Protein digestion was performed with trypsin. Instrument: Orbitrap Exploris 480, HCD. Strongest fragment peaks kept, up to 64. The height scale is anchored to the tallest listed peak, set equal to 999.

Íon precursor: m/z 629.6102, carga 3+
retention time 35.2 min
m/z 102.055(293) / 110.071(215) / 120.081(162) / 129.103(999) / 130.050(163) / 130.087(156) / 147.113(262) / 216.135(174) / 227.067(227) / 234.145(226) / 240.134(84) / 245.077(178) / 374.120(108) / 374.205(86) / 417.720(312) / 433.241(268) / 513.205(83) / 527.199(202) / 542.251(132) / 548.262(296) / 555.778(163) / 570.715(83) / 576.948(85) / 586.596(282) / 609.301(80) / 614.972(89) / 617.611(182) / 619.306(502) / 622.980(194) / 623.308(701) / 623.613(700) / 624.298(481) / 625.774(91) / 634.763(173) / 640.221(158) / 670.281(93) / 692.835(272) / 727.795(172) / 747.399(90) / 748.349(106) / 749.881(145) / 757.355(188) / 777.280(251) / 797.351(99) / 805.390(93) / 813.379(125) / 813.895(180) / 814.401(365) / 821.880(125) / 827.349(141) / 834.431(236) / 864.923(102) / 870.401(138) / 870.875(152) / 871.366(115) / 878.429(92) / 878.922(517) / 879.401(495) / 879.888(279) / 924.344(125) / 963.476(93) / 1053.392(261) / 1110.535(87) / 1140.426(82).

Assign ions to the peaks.
- y(1), 147.11
- y(2), 234.15
- y(5), 433.24
- y(6), 548.26
- y(7), 619.31
- y(8), 747.40
- y(8)++, 374.21
- y(9), 834.43
- y(9)++, 417.72
- y(10), 963.48
- y(11), 1110.54
- y(11)++, 555.78
- y(13)++, 692.84
- y(14)++, 757.36
- y(15)++, 821.88
- y(16)+++, 586.60
- b(1), 130.05
- b(2), 245.08
- b(3), 374.12
- b(5), 640.22
- b(6), 777.28
- b(7), 924.34
- b(8), 1053.39
- b(8)++, 527.20
- b(9), 1140.43
- b(9)++, 570.72
- b(10)++, 634.76
- b(11)++, 670.28
- b(12)++, 727.80
- b(15)++, 827.35
- y(1)-H2O, 129.10
- y(1)-NH3, 130.09
- y(2)-H2O, 216.14
- y(14)-H2O++, 748.35
- b(2)-H2O, 227.07
- a(1), 102.06
- parent-H2O+++, 623.61
- immonium H, 110.07
- immonium F, 120.08

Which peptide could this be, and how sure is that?
[Acetyl]-SDEEHHFESKADAGASK
Confidence: 0.99